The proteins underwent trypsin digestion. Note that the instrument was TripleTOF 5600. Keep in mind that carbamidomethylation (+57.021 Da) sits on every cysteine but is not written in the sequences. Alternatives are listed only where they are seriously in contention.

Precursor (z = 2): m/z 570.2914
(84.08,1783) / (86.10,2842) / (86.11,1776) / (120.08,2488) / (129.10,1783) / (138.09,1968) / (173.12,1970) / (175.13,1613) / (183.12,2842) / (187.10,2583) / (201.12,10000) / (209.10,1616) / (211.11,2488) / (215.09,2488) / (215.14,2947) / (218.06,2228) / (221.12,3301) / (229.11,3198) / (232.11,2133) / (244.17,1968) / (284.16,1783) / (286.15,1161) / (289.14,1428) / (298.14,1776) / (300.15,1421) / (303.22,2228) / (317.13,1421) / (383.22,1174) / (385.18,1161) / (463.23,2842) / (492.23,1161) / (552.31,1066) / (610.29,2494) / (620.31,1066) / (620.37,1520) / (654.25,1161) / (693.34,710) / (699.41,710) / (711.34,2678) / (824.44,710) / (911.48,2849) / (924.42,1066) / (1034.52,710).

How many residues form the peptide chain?
10 residues.

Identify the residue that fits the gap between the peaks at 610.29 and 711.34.
Here the gap is 101.05, a match for threonine (T) with its residue mass of 101.05.

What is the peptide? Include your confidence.
DLSITFCGVK (near certain, 99%)

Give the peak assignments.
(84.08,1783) imm K-NH3 / (86.10,2842) imm L/I / (86.11,1776) ? / (120.08,2488) imm F / (129.10,1783) y1-H2O / (138.09,1968) ? / (173.12,1970) ? / (175.13,1613) ? / (183.12,2842) ? / (187.10,2583) ? / (201.12,10000) a2 / (209.10,1616) ? / (211.11,2488) ? / (215.09,2488) ? / (215.14,2947) ? / (218.06,2228) ? / (221.12,3301) ? / (229.11,3198) b2 / (232.11,2133) ? / (244.17,1968) ? / (284.16,1783) ? / (286.15,1161) ? / (289.14,1428) ? / (298.14,1776) b3-H2O / (300.15,1421) ? / (303.22,2228) ? / (317.13,1421) internal CGV / (383.22,1174) ? / (385.18,1161) ? / (463.23,2842) y4 / (492.23,1161) ? / (552.31,1066) ? / (610.29,2494) y5 / (620.31,1066) ? / (620.37,1520) ? / (654.25,1161) ? / (693.34,710) y6-H2O / (699.41,710) ? / (711.34,2678) y6 / (824.44,710) y7 / (911.48,2849) y8 / (924.42,1066) ? / (1034.52,710) ?.

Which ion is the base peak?
That peak, m/z 201.12, is a2: the first 2 residues (DL), charge 1+, minus CO.

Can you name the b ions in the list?
b2.

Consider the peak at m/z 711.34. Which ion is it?
m/z 711.34, ion y6, the last 6 residues (TFCGVK), charge 1+.

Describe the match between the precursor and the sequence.
That is an error of -0.9 ppm, since the calculated m/z is 570.2919.